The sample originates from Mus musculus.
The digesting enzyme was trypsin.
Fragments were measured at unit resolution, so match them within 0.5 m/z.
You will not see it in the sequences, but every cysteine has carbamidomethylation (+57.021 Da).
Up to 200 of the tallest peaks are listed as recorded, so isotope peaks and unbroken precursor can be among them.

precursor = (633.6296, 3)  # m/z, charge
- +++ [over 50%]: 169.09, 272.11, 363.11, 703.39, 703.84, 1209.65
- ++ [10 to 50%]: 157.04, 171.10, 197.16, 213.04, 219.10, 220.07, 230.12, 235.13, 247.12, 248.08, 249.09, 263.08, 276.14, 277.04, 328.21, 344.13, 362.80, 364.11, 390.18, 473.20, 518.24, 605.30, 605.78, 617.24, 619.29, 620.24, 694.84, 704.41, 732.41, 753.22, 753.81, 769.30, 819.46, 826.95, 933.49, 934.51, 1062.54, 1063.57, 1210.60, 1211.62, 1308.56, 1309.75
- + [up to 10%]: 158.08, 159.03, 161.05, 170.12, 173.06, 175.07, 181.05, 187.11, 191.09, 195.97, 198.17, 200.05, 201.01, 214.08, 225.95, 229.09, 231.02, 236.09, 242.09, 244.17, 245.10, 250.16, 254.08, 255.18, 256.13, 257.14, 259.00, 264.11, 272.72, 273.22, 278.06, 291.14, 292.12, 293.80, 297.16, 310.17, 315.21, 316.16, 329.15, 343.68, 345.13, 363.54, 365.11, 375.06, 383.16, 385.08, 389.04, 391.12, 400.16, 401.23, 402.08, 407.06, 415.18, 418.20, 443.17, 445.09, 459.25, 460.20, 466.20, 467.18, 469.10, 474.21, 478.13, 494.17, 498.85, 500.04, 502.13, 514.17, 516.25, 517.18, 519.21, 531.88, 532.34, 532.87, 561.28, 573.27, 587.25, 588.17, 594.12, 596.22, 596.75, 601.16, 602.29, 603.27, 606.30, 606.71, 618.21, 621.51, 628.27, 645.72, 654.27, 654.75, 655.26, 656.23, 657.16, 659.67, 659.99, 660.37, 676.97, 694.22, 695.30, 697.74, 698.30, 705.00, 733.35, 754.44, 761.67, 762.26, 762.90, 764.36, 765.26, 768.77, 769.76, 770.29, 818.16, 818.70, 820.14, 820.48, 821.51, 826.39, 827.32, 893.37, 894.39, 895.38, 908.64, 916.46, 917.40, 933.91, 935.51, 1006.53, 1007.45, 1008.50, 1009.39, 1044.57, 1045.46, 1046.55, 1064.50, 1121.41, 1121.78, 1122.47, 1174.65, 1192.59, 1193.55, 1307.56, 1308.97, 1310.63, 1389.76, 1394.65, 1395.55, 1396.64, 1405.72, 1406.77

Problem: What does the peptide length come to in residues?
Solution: 16 residues long.

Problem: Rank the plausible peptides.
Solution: SCDMPVFENSITKNTR
Probability: 99%

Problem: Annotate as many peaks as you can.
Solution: 157.04 -> y1-H2O, 175.07 -> y1, 230.12 -> b2-H2O, 248.08 -> b2, 276.14 -> y2, 363.11 -> b3, 390.18 -> y3, 391.12 -> y3 isotope, 467.18 -> y8++, 494.17 -> b4, 518.24 -> y4, 519.21 -> y4 isotope, 605.30 -> y10++, 619.29 -> y5, 620.24 -> y5 isotope, 654.75 -> y11++, 703.84 -> y12++, 732.41 -> y6, 733.35 -> y6 isotope, 769.30 -> y13++, 819.46 -> y7, 933.49 -> y8, 1044.57 -> y9-H2O, 1045.46 -> y9-H2O isotope, 1062.54 -> y9, 1063.57 -> y9 isotope, 1209.65 -> y10, 1210.60 -> y10 isotope, 1308.56 -> y11, 1405.72 -> y12, 1406.77 -> y12 isotope

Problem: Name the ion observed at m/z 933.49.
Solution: The peak at m/z 933.49 is assigned to y8, which represents the last 8 residues (NSITKNTR), charge 1+.